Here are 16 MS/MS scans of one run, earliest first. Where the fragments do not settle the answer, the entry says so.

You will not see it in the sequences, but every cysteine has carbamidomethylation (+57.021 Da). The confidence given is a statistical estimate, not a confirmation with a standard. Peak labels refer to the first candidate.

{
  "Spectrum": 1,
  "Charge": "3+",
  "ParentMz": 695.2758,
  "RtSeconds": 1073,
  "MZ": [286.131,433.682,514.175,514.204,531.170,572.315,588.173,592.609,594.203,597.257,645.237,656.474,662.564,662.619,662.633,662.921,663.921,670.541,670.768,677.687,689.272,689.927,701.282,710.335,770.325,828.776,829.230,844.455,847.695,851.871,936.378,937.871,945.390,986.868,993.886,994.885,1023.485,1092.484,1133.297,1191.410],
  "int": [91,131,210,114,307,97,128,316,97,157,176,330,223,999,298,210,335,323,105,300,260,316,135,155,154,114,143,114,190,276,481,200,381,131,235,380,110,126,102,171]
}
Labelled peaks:
y5: 710.335
y8: 1023.485
y16²⁺: 936.378
y17²⁺: 993.886
b5: 514.175
y9-H3PO4: 1092.484
y15-H3PO4²⁺: 851.871
parent-H3PO4³⁺: 662.619
parent-H2O³⁺: 689.272
ID: PDADDSVGHS(ph)PESEDKYR - tentative, 60%; anything else - tentative, 40%
Precursor neutral mass: 2082.806 Da

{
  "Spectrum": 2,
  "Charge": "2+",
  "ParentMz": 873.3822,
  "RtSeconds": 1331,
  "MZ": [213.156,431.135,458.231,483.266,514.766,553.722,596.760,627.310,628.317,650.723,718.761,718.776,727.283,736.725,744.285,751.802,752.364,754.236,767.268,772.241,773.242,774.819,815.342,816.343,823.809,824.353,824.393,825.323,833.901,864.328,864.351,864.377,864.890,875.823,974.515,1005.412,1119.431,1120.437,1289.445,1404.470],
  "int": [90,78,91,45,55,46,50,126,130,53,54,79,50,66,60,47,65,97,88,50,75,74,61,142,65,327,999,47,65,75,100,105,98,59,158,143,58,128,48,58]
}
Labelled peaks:
y5: 483.266
y7: 627.310
y10: 974.515
b9: 772.241
b12: 1119.431
y17-H3PO4²⁺: 752.364
b9-H2O: 754.236
parent-H3PO4²⁺: 824.393
parent-H2O²⁺: 864.377
ID: SGTGSGGST(ph)PHISGPGPGR - doubtful, 20%; SGTGS(ph)GGSTPHISGPGPGR - doubtful, 10%; SGTGSGGS(ph)TPHISGPGPGR - doubtful, 10%; S(ph)GTGSGGSTPHISGPGPGR - doubtful, 10%; anything else - tentative, 50%
Positional isomers that this scan does not fully resolve.
Precursor neutral mass: 1744.750 Da

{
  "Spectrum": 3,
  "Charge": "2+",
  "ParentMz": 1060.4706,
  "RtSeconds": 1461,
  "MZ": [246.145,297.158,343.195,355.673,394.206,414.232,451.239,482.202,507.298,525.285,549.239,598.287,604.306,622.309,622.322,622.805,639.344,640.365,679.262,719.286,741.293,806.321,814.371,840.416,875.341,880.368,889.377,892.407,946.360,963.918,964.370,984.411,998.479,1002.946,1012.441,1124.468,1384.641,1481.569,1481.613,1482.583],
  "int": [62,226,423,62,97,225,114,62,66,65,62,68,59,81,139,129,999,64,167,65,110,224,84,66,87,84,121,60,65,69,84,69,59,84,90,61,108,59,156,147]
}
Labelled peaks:
y2: 246.145
y3: 343.195
y4: 414.232
y6: 639.344
y10: 998.479
b6: 806.321
b8: 964.370
b14: 1481.613
b14²⁺: 741.293
b17²⁺: 889.377
y6-NH3: 622.322
b4-H3PO4: 451.239
b7-H2O: 875.341
b8-H2O: 946.360
b17-H2O²⁺: 880.368
internal PQAP: 394.206
ID: RPS(ph)QEQSASASSGQPQAPLN - leaning, 75%; RPSQEQS(ph)ASASSGQPQAPLN - doubtful, 5%; anything else - doubtful, 20%
Positional isomers that this scan does not fully resolve.
Precursor neutral mass: 2118.927 Da

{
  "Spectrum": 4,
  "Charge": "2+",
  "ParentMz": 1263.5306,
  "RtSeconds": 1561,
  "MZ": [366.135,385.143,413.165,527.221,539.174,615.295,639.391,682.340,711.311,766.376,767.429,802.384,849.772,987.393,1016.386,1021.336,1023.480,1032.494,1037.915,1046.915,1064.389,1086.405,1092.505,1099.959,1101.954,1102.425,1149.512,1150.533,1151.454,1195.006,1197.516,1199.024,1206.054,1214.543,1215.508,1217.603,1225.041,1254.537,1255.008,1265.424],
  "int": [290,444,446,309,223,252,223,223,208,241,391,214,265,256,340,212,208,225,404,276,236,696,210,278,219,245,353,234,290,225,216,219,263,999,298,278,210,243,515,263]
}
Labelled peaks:
y3: 385.143
y8: 987.393
y9: 1102.425
y18²⁺: 1086.405
b7: 767.429
b20²⁺: 1197.516
y6-H2O: 711.311
parent-H3PO4²⁺: 1214.543
parent-H2O²⁺: 1254.537
parent-NH3²⁺: 1255.008
internal PGEE: 413.165
ID: LLKPGEEPS(ph)EYTDEEDTKDHN - tentative, 60%; LLKPGEEPSEYT(ph)DEEDTKDHN - doubtful, 10%; anything else - doubtful, 30%
Positional isomers that this scan does not fully resolve.
Precursor neutral mass: 2525.047 Da

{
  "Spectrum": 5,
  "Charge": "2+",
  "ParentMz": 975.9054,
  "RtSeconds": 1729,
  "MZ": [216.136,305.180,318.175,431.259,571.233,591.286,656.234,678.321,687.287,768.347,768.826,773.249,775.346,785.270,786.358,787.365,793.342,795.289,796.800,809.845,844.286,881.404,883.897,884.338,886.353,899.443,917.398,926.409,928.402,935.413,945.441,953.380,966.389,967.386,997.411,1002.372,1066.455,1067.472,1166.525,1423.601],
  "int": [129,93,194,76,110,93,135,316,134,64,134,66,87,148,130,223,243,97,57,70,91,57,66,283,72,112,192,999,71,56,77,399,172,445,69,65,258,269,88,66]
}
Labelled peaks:
y3: 318.175
y4: 431.259
y5: 591.286
y6: 678.321
y7: 793.342
y8: 953.380
y9: 1066.455
y12: 1423.601
b2: 216.136
b6: 656.234
b7: 785.270
b8: 884.338
b9: 997.411
y7-H2O: 775.346
b7-H3PO4: 687.287
b8-H3PO4: 786.358
b9-H3PO4: 899.443
parent-H3PO4²⁺: 926.409
parent-H2O²⁺: 966.389
b8-H3PO4 M+1: 787.365
ID: SKS(ph)GSEEVLCDSCIGNK isolated at M+1 - tentative, 60%; SKSGS(ph)EEVLCDSCIGNK isolated at M+1 - doubtful, 35%
Positional isomers that this scan does not fully resolve.
Precursor neutral mass: 1949.796 Da (M+1 peak)

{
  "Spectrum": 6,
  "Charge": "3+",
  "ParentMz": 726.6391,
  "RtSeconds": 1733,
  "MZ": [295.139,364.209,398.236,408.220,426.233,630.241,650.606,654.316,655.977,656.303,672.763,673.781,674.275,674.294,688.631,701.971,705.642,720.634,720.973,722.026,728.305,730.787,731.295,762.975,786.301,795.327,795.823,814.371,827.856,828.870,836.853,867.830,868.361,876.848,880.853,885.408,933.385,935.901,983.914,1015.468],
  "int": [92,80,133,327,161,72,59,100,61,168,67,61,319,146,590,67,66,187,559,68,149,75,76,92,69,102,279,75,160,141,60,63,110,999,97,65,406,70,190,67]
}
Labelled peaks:
y5: 654.316
y10²⁺: 673.781
y11²⁺: 730.787
y12²⁺: 795.327
y13²⁺: 876.848
y14²⁺: 933.385
y15²⁺: 983.914
y16³⁺: 688.631
b5: 426.233
b15²⁺: 868.361
y12-H2O²⁺: 786.301
y13-H2O²⁺: 867.830
b4-H2O: 295.139
b5-H2O: 408.220
b8-H2O: 814.371
a5: 398.236
parent-H2O³⁺: 720.634
parent-NH3³⁺: 720.973
y11²⁺ M+1: 731.295
ID: GGPTLYENPHY(ph)QSPNMHR - tentative, 50%; GGPTLYENPHYQS(ph)PNMHR - tentative, 40%
Positional isomers that this scan does not fully resolve.
Precursor neutral mass: 2176.895 Da

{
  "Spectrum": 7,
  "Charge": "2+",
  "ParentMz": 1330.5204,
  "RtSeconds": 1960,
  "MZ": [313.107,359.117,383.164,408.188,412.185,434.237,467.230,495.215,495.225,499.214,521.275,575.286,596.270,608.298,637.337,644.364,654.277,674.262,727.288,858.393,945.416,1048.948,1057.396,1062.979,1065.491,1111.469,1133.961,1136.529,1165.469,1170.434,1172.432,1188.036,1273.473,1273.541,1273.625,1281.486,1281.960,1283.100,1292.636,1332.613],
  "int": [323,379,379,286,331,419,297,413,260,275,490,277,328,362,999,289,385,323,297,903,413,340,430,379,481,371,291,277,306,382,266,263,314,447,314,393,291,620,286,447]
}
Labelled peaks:
y4: 434.237
y5: 521.275
y6: 608.298
y8: 858.393
y9: 945.416
ID: SLAGDSVSEVDGNDS(ph)DSSSYSSASTR - doubtful, 30%; S(ph)LAGDSVSEVDGNDSDSSSYSSASTR - doubtful, 10%; SLAGDSVSEVDGNDSDS(ph)SSYSSASTR - doubtful, 10%; anything else - tentative, 50%
Positional isomers that this scan does not fully resolve.
Precursor neutral mass: 2659.026 Da

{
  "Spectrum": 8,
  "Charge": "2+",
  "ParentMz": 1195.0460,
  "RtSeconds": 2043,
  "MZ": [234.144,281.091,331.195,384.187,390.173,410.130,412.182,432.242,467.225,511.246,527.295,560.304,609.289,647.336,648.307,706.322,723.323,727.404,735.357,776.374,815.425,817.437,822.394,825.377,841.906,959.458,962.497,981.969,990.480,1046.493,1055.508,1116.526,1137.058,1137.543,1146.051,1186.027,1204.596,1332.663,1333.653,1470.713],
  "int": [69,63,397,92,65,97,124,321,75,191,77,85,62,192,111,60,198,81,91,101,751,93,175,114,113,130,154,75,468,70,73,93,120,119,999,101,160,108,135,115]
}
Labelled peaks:
y2: 234.144
y3: 331.195
y4: 432.242
y5: 560.304
y6: 647.336
y8: 815.425
y9: 962.497
y13: 1204.596
y15: 1332.663
y16²⁺: 735.357
y18²⁺: 841.906
y21²⁺: 990.480
b2: 281.091
b3: 410.130
y17-NH3²⁺: 776.374
y21-NH3²⁺: 981.969
y22-NH3²⁺: 1046.493
b6-H3PO4: 609.289
b7-H3PO4: 723.323
b8-H3PO4: 822.394
b9-H3PO4: 959.458
parent-H3PO4²⁺: 1146.051
parent-H2O²⁺: 1186.027
internal PASQ: 384.187
internal PAEN: 412.182
internal PAENVH: 648.307
ID: S(ph)LEPAENVHGAGGGAFPASQTPSK - confident, 99%
Molecular formula: C99H154N29O38P | Precursor mass error: +1.1 ppm | Bonds covered: 13 of 23 | Precursor neutral mass: 2388.077 Da

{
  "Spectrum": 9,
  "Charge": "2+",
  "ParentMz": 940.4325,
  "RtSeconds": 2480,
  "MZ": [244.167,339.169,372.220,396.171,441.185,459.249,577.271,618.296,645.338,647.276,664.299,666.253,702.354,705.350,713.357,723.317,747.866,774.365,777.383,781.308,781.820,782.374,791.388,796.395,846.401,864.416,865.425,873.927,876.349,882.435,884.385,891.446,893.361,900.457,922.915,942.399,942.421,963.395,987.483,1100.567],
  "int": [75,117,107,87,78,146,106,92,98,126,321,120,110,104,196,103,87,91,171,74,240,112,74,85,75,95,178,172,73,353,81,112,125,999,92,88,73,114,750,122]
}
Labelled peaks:
y2: 244.167
y3: 372.220
y4: 459.249
y5: 645.338
y6: 702.354
y8: 900.457
y9: 987.483
y10: 1100.567
y13²⁺: 713.357
b6: 666.253
b8: 893.361
y14-H3PO4²⁺: 747.866
y15-H3PO4²⁺: 791.388
b8-NH3: 876.349
b9-H3PO4: 882.435
b9-NH3: 963.395
parent-H3PO4²⁺: 891.446
ID: LSSS(ph)PNNLSPTGWSQPK - fairly confident, 95%
Molecular formula: C78H123N22O30P | Precursor mass error: -0.5 ppm | Bonds covered: 10 of 16 | Precursor neutral mass: 1878.850 Da

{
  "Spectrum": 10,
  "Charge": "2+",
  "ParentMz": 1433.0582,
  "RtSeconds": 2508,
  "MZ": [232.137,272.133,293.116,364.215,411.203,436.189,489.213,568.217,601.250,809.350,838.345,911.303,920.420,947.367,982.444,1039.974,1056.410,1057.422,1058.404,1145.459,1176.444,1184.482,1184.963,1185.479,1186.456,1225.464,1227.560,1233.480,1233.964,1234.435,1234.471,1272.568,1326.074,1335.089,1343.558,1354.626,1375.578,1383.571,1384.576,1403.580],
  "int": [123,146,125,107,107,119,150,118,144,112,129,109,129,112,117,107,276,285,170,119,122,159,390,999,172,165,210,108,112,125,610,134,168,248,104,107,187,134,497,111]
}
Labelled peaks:
y9: 982.444
b2: 272.133
b6: 809.350
parent-H3PO4²⁺: 1383.571
ID: RDS(ph)LEKESSDDDT(ph)PFDGSNYLADK isolated at M+1 - doubtful, 10%; RDS(ph)LEKES(ph)SDDDTPFDGSNYLADK isolated at M+1 - doubtful, 10%; RDS(ph)LEKESS(ph)DDDTPFDGSNYLADK isolated at M+1 - doubtful, 10%; RDSLEKESS(ph)DDDT(ph)PFDGSNYLADK isolated at M+1 - doubtful, 5%; anything else - leaning, 65%
Positional isomers that this scan does not fully resolve.
Precursor neutral mass: 2864.102 Da (M+1 peak)

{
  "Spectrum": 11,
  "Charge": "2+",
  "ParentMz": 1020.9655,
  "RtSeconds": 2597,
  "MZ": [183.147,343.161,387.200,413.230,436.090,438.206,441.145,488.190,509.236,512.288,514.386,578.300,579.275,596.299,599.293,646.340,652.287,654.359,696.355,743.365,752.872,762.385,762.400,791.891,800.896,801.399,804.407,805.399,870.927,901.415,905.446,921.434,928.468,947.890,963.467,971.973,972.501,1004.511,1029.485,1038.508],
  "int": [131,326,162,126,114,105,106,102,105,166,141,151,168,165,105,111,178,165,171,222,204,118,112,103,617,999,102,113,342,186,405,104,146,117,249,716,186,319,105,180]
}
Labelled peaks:
y4: 512.288
y6: 804.407
y7: 905.446
y8: 1004.511
y11²⁺: 646.340
y14²⁺: 800.896
b4: 441.145
y13-H2O²⁺: 743.365
y14-H2O²⁺: 791.891
y16-H3PO4²⁺: 870.927
b4-H3PO4: 343.161
b7-H3PO4: 652.287
b11-H3PO4: 1038.508
parent-H3PO4²⁺: 971.973
y14²⁺ M+1: 801.399
ID: TTGT(ph)PPDSSLVTYELHSR - fairly confident, 85%; anything else - doubtful, 15%
Molecular formula: C84H134N23O34P | Precursor mass error: -1.8 ppm | Bonds covered: 6 of 17 | Precursor neutral mass: 2039.916 Da

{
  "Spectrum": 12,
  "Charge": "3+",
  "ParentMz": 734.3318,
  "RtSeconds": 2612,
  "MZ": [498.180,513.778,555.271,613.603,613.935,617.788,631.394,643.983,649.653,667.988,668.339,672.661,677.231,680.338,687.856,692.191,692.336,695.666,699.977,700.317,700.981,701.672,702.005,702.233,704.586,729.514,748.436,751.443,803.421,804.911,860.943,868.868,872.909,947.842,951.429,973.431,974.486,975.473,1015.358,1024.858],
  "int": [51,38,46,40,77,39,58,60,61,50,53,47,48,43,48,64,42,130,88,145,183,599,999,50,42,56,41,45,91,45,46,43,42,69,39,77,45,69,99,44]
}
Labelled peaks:
y6: 751.443
y13²⁺: 803.421
y14²⁺: 860.943
y16³⁺: 649.653
b5-H3PO4: 498.180
parent-H3PO4³⁺: 701.672
parent-H3PO4³⁺ M+1: 702.005
ID: SS(ph)PEDPERDEEVLNHVLR - tentative, 40%; S(ph)SPEDPERDEEVLNHVLR - doubtful, 15%; anything else - tentative, 45%
Positional isomers that this scan does not fully resolve.
Precursor neutral mass: 2199.974 Da

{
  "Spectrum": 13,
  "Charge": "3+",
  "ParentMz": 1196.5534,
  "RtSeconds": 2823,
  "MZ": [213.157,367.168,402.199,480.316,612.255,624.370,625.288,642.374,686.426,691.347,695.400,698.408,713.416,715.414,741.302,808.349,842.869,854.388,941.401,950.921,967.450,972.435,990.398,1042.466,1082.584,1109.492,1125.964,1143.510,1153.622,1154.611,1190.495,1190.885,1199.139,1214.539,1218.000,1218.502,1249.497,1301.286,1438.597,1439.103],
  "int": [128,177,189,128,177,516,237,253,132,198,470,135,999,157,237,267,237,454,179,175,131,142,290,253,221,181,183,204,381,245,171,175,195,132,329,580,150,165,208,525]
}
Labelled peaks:
y3: 367.168
y5: 612.255
y6: 741.302
y7: 854.388
y8: 941.401
y9: 1042.466
y10: 1143.510
y11: 1214.539
y18²⁺: 990.398
y21²⁺: 1125.964
y23²⁺: 1218.000
b2: 213.157
b7: 642.374
b8: 713.416
b12: 1082.584
b13: 1153.622
b7-H2O: 624.370
b8-H2O: 695.400
parent-NH3³⁺: 1190.885
y23²⁺ M+1: 1218.502
ID: IVVGSSVAPGNTAPSPSSPTS(ph)PTSDATTSLEMNNPH - tentative, 55%; IVVGSSVAPGNTAPSPSSPTSPTS(ph)DATTSLEMNNPH - doubtful, 15%; IVVGSSVAPGNTAPSPSSPTSPT(ph)SDATTSLEMNNPH - doubtful, 10%; IVVGSSVAPGNTAPSPSSPT(ph)SPTSDATTSLEMNNPH - doubtful, 5%; anything else - doubtful, 15%
Positional isomers that this scan does not fully resolve.
Precursor neutral mass: 3586.638 Da

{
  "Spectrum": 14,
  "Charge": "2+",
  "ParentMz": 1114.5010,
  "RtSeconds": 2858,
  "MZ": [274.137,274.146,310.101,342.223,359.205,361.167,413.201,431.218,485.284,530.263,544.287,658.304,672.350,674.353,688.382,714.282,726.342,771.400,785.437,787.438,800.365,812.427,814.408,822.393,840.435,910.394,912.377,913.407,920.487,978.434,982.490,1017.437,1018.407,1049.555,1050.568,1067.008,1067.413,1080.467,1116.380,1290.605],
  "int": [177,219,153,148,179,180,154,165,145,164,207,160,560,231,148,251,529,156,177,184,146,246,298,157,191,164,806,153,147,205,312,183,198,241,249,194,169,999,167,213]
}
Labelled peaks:
y3: 359.205
y6: 714.282
y8: 912.377
y10: 1080.467
y12: 1290.605
y8-H3PO4: 814.408
y10-H3PO4: 982.490
b7-H3PO4: 726.342
b9-NH3: 1017.437
b10-H3PO4: 1049.555
ID: ALEQSQS(ph)LPLPAPTSTS(ph)PSR isolated at M+1 - tentative, 50%; ALEQS(ph)QSLPLPAPTSTS(ph)PSR isolated at M+1 - doubtful, 25%; ALEQSQS(ph)LPLPAPTS(ph)TSPSR isolated at M+1 - doubtful, 5%; anything else - doubtful, 20%
Positional isomers that this scan does not fully resolve.
Precursor neutral mass: 2226.987 Da (M+1 peak)

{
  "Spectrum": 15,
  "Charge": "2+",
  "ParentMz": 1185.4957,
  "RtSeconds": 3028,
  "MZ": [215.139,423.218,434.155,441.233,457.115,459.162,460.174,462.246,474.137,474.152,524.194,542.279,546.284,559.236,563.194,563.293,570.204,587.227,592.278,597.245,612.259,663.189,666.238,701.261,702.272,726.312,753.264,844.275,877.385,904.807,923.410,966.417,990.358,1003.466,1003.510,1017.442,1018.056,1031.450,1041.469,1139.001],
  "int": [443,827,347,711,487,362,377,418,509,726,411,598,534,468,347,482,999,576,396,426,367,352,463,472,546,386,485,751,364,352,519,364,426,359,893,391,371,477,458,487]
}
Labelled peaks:
y2: 215.139
y4: 441.233
y5: 542.279
y9: 1003.510
b4: 474.152
b5: 587.227
b6: 701.261
b8: 990.358
y4-H2O: 423.218
b4-NH3: 457.115
b5-NH3: 570.204
b7-NH3: 844.275
a5: 559.236
internal PHNI: 462.246
internal PHNIT: 563.293
ID: QDDDLNCEPLS(ph)PHNITPEPV - fairly confident, 90%
Molecular formula: C96H149N26O40PS | Precursor mass error: -4.8 ppm | Bonds covered: 8 of 19 | Precursor neutral mass: 2368.977 Da

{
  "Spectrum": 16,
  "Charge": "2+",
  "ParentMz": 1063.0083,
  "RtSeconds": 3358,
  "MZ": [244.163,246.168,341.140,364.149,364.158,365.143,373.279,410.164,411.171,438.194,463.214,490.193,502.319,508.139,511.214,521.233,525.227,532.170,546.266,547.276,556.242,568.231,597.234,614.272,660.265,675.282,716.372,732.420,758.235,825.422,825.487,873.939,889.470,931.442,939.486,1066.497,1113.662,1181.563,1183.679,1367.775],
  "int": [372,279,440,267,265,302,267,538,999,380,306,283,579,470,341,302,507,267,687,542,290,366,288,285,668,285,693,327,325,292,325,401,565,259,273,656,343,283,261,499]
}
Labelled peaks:
y3: 373.279
y4: 502.319
y6: 732.420
y11: 1183.679
y13: 1367.775
b6: 758.235
y17-NH3²⁺: 889.470
b6-H3PO4: 660.265
internal PQDP: 438.194
internal PQDPS: 525.227
ID: S(ph)YSPQDPSAGPLLTEELIK - tentative, 60%; SYS(ph)PQDPSAGPLLTEELIK - doubtful, 20%; anything else - doubtful, 20%
Positional isomers that this scan does not fully resolve.
Precursor neutral mass: 2124.002 Da

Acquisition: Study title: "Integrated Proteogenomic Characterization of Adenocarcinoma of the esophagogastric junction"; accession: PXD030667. The sample was taken from Homo sapiens. Protein cleavage by trypsin. The instrument was autoflex.